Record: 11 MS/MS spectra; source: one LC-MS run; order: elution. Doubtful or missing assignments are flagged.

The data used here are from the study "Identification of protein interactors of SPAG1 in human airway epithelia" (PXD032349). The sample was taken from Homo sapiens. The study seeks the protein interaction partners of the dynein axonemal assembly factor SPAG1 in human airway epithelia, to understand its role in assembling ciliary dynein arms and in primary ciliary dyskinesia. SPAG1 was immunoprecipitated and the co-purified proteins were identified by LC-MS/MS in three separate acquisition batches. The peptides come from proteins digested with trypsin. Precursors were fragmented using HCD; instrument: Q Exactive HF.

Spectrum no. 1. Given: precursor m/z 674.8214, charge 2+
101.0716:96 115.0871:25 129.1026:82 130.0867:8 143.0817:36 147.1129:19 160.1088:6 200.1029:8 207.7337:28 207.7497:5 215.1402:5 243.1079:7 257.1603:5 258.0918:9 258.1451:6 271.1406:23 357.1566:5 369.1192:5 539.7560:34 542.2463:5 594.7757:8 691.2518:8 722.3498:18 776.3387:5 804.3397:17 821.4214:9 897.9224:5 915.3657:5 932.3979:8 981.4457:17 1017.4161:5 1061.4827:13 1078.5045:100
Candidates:
* AAQPC[Carbamidomethyl]VM[Dioxidation]GNIQK (confidence 0.85)
Formula: C54H93N17O19S2
Theoretical neutral mass: 1347.6275 Da
Precursor mass error: +0.5 ppm
Matched intensity: 82%
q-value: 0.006
Protein's organism: Homo sapiens
Order not fixed by the main ion series: M7-Q11
Fragment matches: immonium Q 101.0716; a2 115.0871; y1-H2O 129.1026; y1-NH3 130.0867; b2 143.0817; y1 147.1129; internal AQ 200.1029; y2-H2O 257.1603; internal PC[Carbamidomethyl] 258.0918; y2-NH3 258.1451; b3 271.1406; internal PC[Carbamidomethyl]V 357.1566; y9²⁺ 539.7560; internal PC[Carbamidomethyl]VM[Dioxidation]GN 691.2518; y6 722.3498; y7 821.4214; y8 981.4457; y9-NH3 1061.4827; y9 1078.5045

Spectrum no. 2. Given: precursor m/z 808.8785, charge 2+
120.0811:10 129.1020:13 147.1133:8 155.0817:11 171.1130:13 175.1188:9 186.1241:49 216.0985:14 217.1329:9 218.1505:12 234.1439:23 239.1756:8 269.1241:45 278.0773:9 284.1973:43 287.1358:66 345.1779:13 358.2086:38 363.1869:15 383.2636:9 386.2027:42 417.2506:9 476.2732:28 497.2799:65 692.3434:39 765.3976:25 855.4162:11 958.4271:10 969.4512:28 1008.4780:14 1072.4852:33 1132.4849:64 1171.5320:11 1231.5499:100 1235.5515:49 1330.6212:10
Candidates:
* ATNVVM[Dioxidation]NYSEIESK (confidence 0.90)
Formula: C67H109N17O27S
Theoretical neutral mass: 1615.7400 Da
Precursor mass error: +1.5 ppm
Matched intensity: 59%
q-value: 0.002
Protein's organism: Homo sapiens
Order not fixed by the main ion series: A1-N3, S9-E10
Fragment matches: y1-H2O 129.1020; y1 147.1133; b2-H2O 155.0817; internal TN 216.0985; y2 234.1439; b3-H2O 269.1241; b3 287.1358; y3-H2O 345.1779; a4 358.2086; y3 363.1869; b4 386.2027; y4 476.2732; y6 692.3434; y7 855.4162; y8 969.4512; y9 1132.4849; y10 1231.5499; y11 1330.6212

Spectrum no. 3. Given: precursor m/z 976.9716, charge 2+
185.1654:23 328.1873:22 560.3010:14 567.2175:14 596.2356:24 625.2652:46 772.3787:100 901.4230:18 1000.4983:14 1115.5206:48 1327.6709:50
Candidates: unidentified

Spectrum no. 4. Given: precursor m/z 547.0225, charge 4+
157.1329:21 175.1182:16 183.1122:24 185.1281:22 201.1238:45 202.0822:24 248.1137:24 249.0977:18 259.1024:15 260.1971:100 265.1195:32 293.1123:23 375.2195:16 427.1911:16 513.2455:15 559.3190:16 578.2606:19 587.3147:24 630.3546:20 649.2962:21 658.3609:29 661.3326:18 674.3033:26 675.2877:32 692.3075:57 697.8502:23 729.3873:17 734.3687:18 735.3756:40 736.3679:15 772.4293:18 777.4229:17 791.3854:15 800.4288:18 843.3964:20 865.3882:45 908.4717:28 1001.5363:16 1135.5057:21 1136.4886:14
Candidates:
* QHPGSAGGVYETTQHFIDIK (confidence 0.90)
Formula: C97H145N27O31
Theoretical neutral mass: 2184.0600 Da
Precursor mass error: +0.4 ppm
Matched intensity: 39%
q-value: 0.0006
Protein's organism: Homo sapiens
Specificity: one end was not made by the enzyme
Order not fixed by the main ion series: Q1-A6, Y10-T12, T13-Q14, H15-I17, I19-K20
Fragment matches: b2-H2O 248.1137; b2-NH3 249.0977; y2 260.1971; y3 375.2195; internal PGSAGG 427.1911; internal HFID 513.2455; b6 578.2606; b8-H2O 674.3033; b8-NH3 675.2877; b8 692.3075; y11²⁺ 697.8502; y6 772.4293; b9 791.3854; y8 1001.5363

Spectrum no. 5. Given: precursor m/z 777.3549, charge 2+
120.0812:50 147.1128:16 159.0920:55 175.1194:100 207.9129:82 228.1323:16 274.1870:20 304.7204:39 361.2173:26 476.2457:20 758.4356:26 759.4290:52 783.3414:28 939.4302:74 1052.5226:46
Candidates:
* EAWDLGVC[Trioxidation]RDSVR (confidence 0.85)
Formula: C63H100N20O24S
Theoretical neutral mass: 1552.6940 Da
Precursor mass error: +0.8 ppm
Matched intensity: 57%
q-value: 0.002
Protein's organism: Homo sapiens
Order not fixed by the main ion series: E1-D4, G6-V7, C8-R9
Fragment matches: immonium W 159.0920; y1 175.1194; y2 274.1870; y3 361.2173; y4 476.2457; y6 783.3414; y8 939.4302; y9 1052.5226

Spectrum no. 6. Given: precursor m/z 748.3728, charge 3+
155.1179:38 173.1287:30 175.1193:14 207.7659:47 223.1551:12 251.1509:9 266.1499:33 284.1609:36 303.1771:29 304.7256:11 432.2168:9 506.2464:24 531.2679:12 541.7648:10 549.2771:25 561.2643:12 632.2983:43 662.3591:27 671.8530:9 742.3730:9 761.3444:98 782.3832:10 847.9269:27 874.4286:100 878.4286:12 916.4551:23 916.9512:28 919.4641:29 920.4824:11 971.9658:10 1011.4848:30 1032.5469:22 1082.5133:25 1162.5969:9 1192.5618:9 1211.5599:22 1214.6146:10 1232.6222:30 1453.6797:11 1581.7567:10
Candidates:
* [Acetyl]-LQQHIQELEAHLEAEEGAR (confidence 0.80)
Fragment matches: y1 175.1193; internal HI-CO 223.1551; internal HI 251.1509; b2-H2O 266.1499; b2 284.1609; y3 303.1771; y4 432.2168; y9²⁺ 506.2464; b4-H2O 531.2679; y10²⁺ 541.7648; b4 549.2771; y5 561.2643; y6 632.2983; b5 662.3591; parent-H2O³⁺ 742.3730; y7 761.3444; y14-H2O²⁺ 782.3832; y15²⁺ 847.9269; y8 874.4286; y16²⁺ 916.4551; y16²⁺ isotope 916.9512; b7 919.4641; y17-NH3²⁺ 971.9658; y9 1011.4848; b8 1032.5469; y10 1082.5133; y11 1211.5599; b10-H2O 1214.6146; b10 1232.6222; y13 1453.6797; y14 1581.7567

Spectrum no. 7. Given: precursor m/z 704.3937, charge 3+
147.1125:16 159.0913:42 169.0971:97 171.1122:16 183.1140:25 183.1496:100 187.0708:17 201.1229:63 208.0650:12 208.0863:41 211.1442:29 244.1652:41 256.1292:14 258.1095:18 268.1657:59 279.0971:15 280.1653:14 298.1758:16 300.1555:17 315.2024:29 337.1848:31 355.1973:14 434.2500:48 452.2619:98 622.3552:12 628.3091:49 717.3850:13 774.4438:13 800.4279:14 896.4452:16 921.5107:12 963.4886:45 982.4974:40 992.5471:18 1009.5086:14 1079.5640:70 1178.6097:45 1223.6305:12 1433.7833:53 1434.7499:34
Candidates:
* LSPIPAVPASVPLQAW[Dioxidation]HPAK (confidence 0.35)
Fragment matches: y1 147.1125; immonium W 159.0913; b2-H2O 183.1140; b2 201.1229; internal PAS 256.1292; internal PAV 268.1657; b3-H2O 280.1653; b3 298.1758; y3 315.2024; internal VPAS 355.1973; y4-H2O 434.2500; y4 452.2619; internal PLQAW[Dioxidation] 628.3091; y13²⁺ 717.3850; y8 982.4974; y9 1079.5640

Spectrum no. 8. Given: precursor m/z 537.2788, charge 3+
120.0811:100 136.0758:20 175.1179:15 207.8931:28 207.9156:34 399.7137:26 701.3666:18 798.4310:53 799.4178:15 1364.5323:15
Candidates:
* YSVSVFQPPFQPGR at M+1 (confidence 0.60)
Fragment matches: immonium F 120.0811; immonium Y 136.0758; y1 175.1179; y7²⁺ 399.7137; y6 701.3666; y7 798.4310

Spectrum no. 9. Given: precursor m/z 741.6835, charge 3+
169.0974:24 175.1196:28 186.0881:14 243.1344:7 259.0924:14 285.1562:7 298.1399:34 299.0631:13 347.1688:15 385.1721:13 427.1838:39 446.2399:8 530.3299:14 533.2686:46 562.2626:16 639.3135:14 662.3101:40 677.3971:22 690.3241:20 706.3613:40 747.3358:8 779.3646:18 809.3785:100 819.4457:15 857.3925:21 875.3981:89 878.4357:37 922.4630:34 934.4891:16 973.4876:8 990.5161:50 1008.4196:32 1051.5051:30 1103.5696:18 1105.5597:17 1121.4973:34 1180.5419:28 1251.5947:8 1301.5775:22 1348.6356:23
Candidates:
* [Acetyl]-GHPDLQGQPAEEIFESVGDR (confidence 0.80)
Fragment matches: internal PA 169.0974; y1 175.1196; internal QG 186.0881; internal EI 243.1344; internal EE 259.0924; internal PAE 298.1399; y3 347.1688; internal PAEE 427.1838; y4 446.2399; y5 533.2686; b5 562.2626; internal PDLQGQ 639.3135; y6 662.3101; b6 690.3241; b7 747.3358; y7 809.3785; b8-H2O 857.3925; b8 875.3981; y8 922.4630; y9 1051.5051; y10 1180.5419; y11 1251.5947; b12 1301.5775; y12 1348.6356

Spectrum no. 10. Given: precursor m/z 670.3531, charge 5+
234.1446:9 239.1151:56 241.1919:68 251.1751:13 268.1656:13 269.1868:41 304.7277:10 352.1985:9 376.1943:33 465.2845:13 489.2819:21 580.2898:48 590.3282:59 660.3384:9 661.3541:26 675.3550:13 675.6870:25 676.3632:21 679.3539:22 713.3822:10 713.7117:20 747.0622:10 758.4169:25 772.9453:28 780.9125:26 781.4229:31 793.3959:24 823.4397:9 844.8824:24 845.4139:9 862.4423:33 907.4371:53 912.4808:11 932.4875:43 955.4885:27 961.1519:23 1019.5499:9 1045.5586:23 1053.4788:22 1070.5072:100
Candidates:
* HVINM[Oxidation]C[Carbamidomethyl]LN[Deamidated]VIKVSVYLQNWSHVLSYVSK (confidence 0.15)
* HVIN[Deamidated]M[Oxidation]C[Carbamidomethyl]LNVIKVSVYLQNWSHVLSYVSK (confidence 0.10)
* HVINM[Oxidation]C[Carbamidomethyl]LNVIKVSVYLQNWSHVLSYVSK at M+1 (confidence 0.10)
The 1 Da shift has two readings: isotope or deamidation.
Fragment matches (first sequence): y2 234.1446; y11²⁺ 660.3384; y13²⁺ 780.9125; y14²⁺ 862.4423; y16²⁺ 955.4885; y9 1019.5499

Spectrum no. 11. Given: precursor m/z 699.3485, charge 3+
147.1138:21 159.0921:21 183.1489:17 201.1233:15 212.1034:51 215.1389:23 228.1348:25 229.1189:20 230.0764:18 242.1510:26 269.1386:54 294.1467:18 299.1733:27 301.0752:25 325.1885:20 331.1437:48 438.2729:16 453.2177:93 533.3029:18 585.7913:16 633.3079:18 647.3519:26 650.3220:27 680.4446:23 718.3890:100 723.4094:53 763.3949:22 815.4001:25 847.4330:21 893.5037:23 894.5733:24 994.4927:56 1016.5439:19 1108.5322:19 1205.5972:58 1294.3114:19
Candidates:
* AVC[Carbamidomethyl]LIEEISSTEIQVEM[Oxidation]K at M+1 (confidence 0.85)
Formula: C88H151N21O33S2
Theoretical neutral mass: 2094.0225 Da
Matched intensity: 15%
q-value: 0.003
Protein's organism: Homo sapiens
Order not fixed by the main ion series: A1-C3, L4-E7, I8-E12, Q14-E16
Fragment matches: y1 147.1138; y2 294.1467; b3 331.1437; y5 650.3220; y6 763.3949; b7 815.4001